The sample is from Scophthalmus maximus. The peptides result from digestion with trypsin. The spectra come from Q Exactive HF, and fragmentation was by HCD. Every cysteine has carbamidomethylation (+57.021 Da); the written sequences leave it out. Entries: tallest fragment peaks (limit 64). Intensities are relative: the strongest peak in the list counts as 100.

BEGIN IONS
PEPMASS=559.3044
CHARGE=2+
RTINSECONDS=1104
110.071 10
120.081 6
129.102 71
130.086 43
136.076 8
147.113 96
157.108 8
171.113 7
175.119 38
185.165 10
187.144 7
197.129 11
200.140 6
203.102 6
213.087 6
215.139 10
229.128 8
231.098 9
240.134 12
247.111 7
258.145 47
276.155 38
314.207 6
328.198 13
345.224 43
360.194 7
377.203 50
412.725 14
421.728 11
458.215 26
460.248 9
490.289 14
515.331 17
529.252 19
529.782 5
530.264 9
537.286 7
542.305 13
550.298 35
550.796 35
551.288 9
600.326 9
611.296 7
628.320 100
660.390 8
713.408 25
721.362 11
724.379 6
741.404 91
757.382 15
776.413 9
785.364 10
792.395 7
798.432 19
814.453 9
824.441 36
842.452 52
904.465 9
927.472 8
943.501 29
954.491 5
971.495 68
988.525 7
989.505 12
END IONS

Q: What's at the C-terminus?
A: The residue is lysine (K).

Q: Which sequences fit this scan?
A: RWDAVITEK (99%)

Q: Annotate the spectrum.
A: {"y1-H2O": 129.102, "y1-NH3": 130.086, "y1": 147.113, "int(AV)": 171.113, "int(IT-CO)": 187.144, "int(IT-H2O)": 197.129, "int(TE-CO)": 203.102, "int(TE-H2O)": 213.087, "int(IT)": 215.139, "int(TE)": 231.098, "y2-H2O": 258.145, "y2": 276.155, "int(VIT)": 314.207, "y3": 377.203, "b7-H2O++": 412.725, "b7++": 421.728, "b3": 458.215, "y4": 490.289, "b4": 529.252, "prec-H2O++": 550.298, "prec-NH3++": 550.796, "a5": 600.326, "b5-NH3": 611.296, "b5": 628.320, "y6": 660.390, "a6": 713.408, "b6-NH3": 724.379, "b6": 741.404, "a7": 814.453, "b7-H2O": 824.441, "b7": 842.452, "a8": 943.501, "b8": 971.495}

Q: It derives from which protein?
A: Acid ceramidase (asah1b, A0A8D3E664), residues 90 to 98; it is shared, with other genes numbering 1.

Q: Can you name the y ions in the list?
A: y1, y2, y3, y4 and y6.